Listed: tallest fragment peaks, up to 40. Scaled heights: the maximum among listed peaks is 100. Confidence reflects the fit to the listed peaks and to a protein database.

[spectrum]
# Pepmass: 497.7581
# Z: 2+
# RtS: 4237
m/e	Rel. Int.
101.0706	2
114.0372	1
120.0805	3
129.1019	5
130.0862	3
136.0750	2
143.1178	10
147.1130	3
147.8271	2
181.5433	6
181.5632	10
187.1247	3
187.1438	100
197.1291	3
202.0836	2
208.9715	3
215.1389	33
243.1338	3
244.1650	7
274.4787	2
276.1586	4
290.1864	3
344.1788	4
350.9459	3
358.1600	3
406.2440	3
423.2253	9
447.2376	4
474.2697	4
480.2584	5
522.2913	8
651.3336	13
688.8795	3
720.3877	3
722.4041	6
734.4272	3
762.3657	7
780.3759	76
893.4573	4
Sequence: TLEEVFEK (0.99)
Modifications: none; Calculated monoisotopic mass: 993.5019 Da; Mass error: -0.2 ppm; Bonds covered: 7 of 7; From protein: Nucleolin (Ncl, P09405); Residues: 502-509; Protein's organism: Mus musculus; Precursor neutral mass: 993.502 Da
Fragment matches: 120.0805 = imm(F), 129.1019 = y1-H2O, 130.0862 = y1-NH3, 147.1130 = y1, 187.1438 = a2, 197.1291 = b2-H2O, 215.1389 = b2, 243.1338 = LE internal, 276.1586 = y2, 344.1788 = b3, 358.1600 = EEV internal, 423.2253 = y3, 447.2376 = y7(2+), 522.2913 = y4, 651.3336 = y5, 762.3657 = y6-H2O, 780.3759 = y6, 893.4573 = y7

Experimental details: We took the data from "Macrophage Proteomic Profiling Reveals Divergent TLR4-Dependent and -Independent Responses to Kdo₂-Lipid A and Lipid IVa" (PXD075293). Sample source (organism): Mus musculus. Sample conditions: strain: immortalized bone-marrow-derived macrophages (iBMDM); material: cells; genotype: AOAH knockout; treatment: Pam3CSK4 priming then transfected Kdo2-lipid A (double stimulation); time: 6 h priming then 24 h transfection. Protease used: trypsin. Setup: LTQ Orbitrap Elite, HCD.